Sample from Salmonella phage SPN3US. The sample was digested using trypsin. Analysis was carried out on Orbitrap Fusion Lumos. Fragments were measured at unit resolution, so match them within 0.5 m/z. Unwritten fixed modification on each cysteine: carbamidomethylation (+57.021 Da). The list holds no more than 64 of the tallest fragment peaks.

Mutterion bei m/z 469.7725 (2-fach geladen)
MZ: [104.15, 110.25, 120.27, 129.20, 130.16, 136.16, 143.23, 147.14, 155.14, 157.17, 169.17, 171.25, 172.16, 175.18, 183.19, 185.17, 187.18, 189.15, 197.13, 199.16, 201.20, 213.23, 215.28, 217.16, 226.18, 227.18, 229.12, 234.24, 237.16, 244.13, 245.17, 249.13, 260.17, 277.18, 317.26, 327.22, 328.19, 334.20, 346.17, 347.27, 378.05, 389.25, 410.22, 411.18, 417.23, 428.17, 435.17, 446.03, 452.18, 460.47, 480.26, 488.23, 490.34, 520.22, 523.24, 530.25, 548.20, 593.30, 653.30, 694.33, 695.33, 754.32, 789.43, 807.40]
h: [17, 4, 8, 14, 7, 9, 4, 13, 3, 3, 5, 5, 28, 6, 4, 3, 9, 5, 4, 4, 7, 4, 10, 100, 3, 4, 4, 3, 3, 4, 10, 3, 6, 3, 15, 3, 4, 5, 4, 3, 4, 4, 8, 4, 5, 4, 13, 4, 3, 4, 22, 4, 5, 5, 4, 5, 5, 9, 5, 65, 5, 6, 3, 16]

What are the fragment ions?
| m/z | ion |
|---|---|
| 147.14 | y1+ +K |
| 260.17 | y2+ +I |
| 317.26 | y3+ +G |
| 480.26 | y4+ +Y |
| 593.30 | y5+ +L |
| 694.33 | y6+ +T |
| 807.40 | y7+ +I |
| 245.17 | b2+ +MI |
| 346.17 | b3+ +T |
| 129.20 | y1-H2O+ |
| 789.43 | y7-H2O+ |
| 227.18 | b2-H2O+ |
| 328.19 | b3-H2O+ |
| 217.16 | a2+ |
| 136.16 | immonium Y |
| 695.33 | y6+ 13C |

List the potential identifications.
MITLYGIK
ID confidence: confident, 99%

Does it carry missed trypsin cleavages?
Missed cleavages: none.

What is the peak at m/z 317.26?
For m/z 317.26, the assignment is y3+: the last 3 residues (GIK), charge 1+.

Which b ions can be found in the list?
b2 and b3.

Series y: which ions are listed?
y1, y2, y3, y4, y5, y6 and y7.